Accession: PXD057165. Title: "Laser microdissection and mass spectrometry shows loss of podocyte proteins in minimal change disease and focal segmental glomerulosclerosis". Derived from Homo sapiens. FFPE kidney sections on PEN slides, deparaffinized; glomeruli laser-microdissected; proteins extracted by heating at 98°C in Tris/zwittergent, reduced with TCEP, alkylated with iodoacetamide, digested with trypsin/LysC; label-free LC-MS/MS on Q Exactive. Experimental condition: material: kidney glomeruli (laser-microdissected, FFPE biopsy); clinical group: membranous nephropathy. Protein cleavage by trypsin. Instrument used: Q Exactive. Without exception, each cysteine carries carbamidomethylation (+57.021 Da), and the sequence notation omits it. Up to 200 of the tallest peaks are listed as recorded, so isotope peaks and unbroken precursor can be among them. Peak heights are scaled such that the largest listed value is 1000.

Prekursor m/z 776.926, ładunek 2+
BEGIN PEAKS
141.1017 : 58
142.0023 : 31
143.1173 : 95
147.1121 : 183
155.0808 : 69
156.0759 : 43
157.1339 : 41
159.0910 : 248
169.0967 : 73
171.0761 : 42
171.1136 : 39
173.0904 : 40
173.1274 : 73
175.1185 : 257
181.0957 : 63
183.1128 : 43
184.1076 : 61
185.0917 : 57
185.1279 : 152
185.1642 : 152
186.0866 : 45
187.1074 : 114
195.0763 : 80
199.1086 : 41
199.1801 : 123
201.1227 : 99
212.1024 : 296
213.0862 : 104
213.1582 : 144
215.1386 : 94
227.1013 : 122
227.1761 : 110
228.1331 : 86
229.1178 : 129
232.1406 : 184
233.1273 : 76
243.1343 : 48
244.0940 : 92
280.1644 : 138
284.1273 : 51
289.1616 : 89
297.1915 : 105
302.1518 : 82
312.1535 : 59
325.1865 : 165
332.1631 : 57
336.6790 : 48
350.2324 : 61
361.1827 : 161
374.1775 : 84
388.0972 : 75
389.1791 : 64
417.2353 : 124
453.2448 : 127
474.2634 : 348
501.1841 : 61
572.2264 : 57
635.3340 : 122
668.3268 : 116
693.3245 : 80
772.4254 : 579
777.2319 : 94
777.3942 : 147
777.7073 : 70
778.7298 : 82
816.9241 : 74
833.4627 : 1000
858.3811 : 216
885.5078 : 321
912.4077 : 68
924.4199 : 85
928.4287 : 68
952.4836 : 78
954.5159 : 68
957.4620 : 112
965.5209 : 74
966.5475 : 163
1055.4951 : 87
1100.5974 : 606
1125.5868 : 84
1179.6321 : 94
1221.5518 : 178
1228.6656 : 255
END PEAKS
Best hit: (+26.02)-QGLQSQIAQVLEGR (prob. 90%)
PTMs: an acetaldehyde adduct on the N-terminus
Explained intensity: 35%
Backbone bonds with an ion: 10 of 13
Observed mass: 1551.837 Da
Marked peaks: y1 175.1185, y2 232.1406, y3 361.1827, y4 474.2634, y7 772.4254, y8 885.5078, y10 1100.5974, y11 1228.6656, b1 155.0808, b2 212.1024, b3 325.1865, b4 453.2448, b6 668.3268, b2-NH3 195.0763, a2 184.1076, a3 297.1915